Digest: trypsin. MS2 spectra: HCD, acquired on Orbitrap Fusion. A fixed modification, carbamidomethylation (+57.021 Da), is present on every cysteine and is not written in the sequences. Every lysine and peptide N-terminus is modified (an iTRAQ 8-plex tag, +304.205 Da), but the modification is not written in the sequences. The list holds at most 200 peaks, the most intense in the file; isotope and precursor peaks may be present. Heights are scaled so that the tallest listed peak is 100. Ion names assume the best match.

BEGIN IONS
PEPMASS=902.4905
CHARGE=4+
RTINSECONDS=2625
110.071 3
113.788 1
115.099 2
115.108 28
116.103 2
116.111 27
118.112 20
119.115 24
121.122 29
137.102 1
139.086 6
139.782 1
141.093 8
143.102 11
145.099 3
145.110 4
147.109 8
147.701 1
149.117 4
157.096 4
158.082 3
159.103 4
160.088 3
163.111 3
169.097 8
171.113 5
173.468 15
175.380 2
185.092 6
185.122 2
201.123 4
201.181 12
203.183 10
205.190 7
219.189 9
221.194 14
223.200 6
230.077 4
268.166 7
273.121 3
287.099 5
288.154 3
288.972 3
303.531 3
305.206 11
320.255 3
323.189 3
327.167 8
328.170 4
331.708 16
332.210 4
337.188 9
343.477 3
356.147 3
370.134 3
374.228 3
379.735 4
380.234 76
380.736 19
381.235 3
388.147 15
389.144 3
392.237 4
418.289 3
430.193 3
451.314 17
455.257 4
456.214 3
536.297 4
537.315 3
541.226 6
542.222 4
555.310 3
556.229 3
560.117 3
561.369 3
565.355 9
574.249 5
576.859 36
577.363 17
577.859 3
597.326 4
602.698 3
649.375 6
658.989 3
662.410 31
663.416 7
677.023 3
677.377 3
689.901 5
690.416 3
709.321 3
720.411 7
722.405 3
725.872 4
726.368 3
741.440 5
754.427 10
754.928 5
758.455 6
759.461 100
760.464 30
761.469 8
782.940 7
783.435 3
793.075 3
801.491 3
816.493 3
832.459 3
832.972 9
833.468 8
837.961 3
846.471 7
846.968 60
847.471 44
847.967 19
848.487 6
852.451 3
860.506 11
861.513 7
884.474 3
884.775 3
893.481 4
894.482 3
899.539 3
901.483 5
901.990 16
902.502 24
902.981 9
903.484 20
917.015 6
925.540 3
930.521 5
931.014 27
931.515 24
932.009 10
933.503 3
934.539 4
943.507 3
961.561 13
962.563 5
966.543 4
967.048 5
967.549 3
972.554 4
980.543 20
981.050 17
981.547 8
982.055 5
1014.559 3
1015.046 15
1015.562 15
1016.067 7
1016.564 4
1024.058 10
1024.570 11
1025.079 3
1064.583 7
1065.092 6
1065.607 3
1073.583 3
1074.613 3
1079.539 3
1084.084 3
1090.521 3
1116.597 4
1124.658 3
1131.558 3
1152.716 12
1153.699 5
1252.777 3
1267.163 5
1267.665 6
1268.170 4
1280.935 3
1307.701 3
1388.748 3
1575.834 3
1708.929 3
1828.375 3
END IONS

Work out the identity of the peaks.
y1 +K 451.31
y2 +N 565.36
y3 +P 662.41
y3 2+ 331.71
y4 +P 759.46
y4 2+ 380.23
y5 +T 860.51
y6 +T 961.56
b1 +S 392.24
b3 +SG 536.30
b4 +I 649.38
b5 +A 720.41
b6 +K 1152.72
b6 2+ 576.86
b8 2+ +PE 689.90
b9 2+ +E 754.43
b10 2+ +G 782.94
b11 2+ +Q 846.97
b13 2+ +PA 931.01
b14 2+ +V 980.54
b15 2+ +S 1024.06
b16 2+ +V 1073.58
b20 2+ 1267.16
y3-NH3 2+ 323.19
b11-H2O 2+ 837.96
b15-H2O 2+ 1015.05
b15-NH3 2+ 1015.56
b16-H2O 2+ 1064.58
int PA 169.10
int GI 171.11
int VT 201.12
int ND 230.08
int PAV 268.17
int GND 287.10
int SVT 288.15
int PAVSVT 555.31
reporter 115.11
reporter 116.10
reporter 116.11
reporter 118.11
reporter 119.12
reporter 121.12
y3 2+ isotope 332.21
y4 2+ isotope 380.74
y4 2+ 2nd isotope 381.24
b6 2+ isotope 577.36
b6 2+ 2nd isotope 577.86
y3 isotope 663.42
b9 2+ isotope 754.93
y4 isotope 760.46
y4 2nd isotope 761.47
b10 2+ isotope 783.44
b11 2+ isotope 847.47
b11 2+ 2nd isotope 847.97
y5 isotope 861.51
b13 2+ isotope 931.52
b13 2+ 2nd isotope 932.01
y6 isotope 962.56
b14 2+ isotope 981.05
b14 2+ 2nd isotope 981.55
b14 2+ 3rd isotope 982.06
b15-NH3 2+ isotope 1016.07
b15-NH3 2+ 2nd isotope 1016.56
b16-H2O 2+ isotope 1065.09
b20 2+ isotope 1267.67
b20 2+ 2nd isotope 1268.17

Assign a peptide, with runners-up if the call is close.
SSGIAKPEEGQPAVSVTGNDITTPPNK
Reliability: 0.99

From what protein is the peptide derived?
Microtubule-associated protein (A0A480TI18), residues 1744 to 1770; the same sequence is also encoded elsewhere (other genes: 5).

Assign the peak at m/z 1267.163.
What appears at m/z 1267.163 is b20 2+, namely the first 20 residues (SSGIAKPEEGQPAVSVTGND), charge 2+.